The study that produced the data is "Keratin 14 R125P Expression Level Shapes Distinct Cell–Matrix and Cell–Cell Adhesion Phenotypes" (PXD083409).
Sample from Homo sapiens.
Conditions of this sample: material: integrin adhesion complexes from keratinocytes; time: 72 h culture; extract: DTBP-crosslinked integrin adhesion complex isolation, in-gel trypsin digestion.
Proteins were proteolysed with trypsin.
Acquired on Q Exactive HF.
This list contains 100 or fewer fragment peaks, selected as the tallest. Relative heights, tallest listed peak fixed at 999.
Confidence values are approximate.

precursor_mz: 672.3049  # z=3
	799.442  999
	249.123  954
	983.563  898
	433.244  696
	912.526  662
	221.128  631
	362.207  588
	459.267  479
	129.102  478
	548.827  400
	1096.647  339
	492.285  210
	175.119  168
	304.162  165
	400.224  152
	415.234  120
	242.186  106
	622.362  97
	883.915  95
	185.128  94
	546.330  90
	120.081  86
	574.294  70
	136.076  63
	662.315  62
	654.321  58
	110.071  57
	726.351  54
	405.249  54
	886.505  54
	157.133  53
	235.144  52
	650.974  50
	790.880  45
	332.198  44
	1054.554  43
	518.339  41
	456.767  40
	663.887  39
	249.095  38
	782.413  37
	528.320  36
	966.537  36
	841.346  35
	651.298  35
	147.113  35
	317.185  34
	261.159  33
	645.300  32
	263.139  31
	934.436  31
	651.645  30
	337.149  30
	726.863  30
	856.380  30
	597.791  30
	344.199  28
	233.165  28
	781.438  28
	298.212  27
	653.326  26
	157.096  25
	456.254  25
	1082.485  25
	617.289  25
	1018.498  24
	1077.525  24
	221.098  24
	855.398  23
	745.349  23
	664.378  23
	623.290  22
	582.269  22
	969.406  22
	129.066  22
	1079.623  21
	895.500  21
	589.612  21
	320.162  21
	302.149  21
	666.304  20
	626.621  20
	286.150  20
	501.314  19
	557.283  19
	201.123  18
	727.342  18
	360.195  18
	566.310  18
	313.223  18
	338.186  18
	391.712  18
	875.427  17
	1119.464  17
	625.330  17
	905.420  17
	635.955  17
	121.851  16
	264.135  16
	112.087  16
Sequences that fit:
1) M[+15.9949]TGEEKEFETIERDER (prob. 90%)
Mods: oxidation on M1; Molecular formula: C82H131N23O34S; Precursor error: -1.0 ppm; Matched intensity: 9%; Bonds covered: 9 of 15; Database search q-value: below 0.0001; From protein: Cleavage and polyadenylation specificity factor subunit 1 (CPSF1, Q10570); Position in protein: 1050-1065; Taxon: Homo sapiens; Order taken from the database: F8-D14
Annotation: y1 at 175.12; y2 at 304.16; y14²⁺ at 883.92; imm F at 120.08; y10²⁺ at 662.32; y11²⁺ at 726.35; precursor-CH4SO³⁺ at 650.97; y12²⁺ at 790.88; b2 at 249.10; y15²⁺ at 934.44; b14²⁺ at 856.38; y9²⁺ at 597.79; a2 at 221.10; y13²⁺ at 855.40; y15³⁺ at 623.29; y14³⁺ at 589.61; precursor-H2O³⁺ at 666.30; y2-H2O at 286.15; y4-H2O at 557.28; imm R-NH3 at 112.09